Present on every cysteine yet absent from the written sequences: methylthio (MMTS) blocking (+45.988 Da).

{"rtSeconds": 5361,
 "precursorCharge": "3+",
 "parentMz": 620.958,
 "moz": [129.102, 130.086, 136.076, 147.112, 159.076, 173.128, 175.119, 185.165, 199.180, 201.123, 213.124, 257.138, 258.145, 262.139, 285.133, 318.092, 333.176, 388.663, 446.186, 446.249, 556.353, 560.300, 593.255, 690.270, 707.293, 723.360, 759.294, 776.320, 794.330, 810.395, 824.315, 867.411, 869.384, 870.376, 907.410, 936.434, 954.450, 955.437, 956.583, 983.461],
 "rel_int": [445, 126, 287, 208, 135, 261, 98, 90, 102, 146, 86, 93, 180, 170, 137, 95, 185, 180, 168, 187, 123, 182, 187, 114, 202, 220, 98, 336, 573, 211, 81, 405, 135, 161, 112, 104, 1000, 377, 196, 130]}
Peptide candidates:
1. KSDDFNSLSGSYNLADK	99%
Elemental formula: C79H121N21O31
Cleavages seen: 12 of 16
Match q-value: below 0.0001
Source protein: Essential nuclear protein 1 (ENP1, P38333)
Protein positions: 146-162
Taxon: Saccharomyces cerevisiae
Measured neutral mass: 1859.852 Da
Order taken from the database: K1-D4, N13-L14
What each peak is: 954.450 -> y(9), 794.330 -> b(7), 129.102 -> y(1)-H2O, 867.411 -> y(8), 776.320 -> b(7)-H2O, 136.076 -> immonium Y, 173.128 -> int. SL-CO, 723.360 -> y(6), 810.395 -> y(7), 147.112 -> y(1), 707.293 -> b(6), 593.255 -> b(5), 333.176 -> y(3), 560.300 -> y(5), 258.145 -> int. LSG, 388.663 -> b(7)-H2O²⁺, 262.139 -> y(2), 446.186 -> b(4), 201.123 -> int. SL, 130.086 -> y(1)-NH3, 690.270 -> b(6)-NH3, 907.410 -> b(8), 936.434 -> y(9)-H2O, 318.092 -> int. SDD

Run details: Source species: Saccharomyces cerevisiae. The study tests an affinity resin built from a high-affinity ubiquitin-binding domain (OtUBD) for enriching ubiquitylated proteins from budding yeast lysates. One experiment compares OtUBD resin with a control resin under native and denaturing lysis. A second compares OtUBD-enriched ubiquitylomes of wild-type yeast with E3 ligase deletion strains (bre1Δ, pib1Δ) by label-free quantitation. Conditions of this sample: material: whole cell lysate, affinity pulldown eluate; medium: YPD; time: mid-exponential phase. Digest: trypsin. The data come from Q Exactive.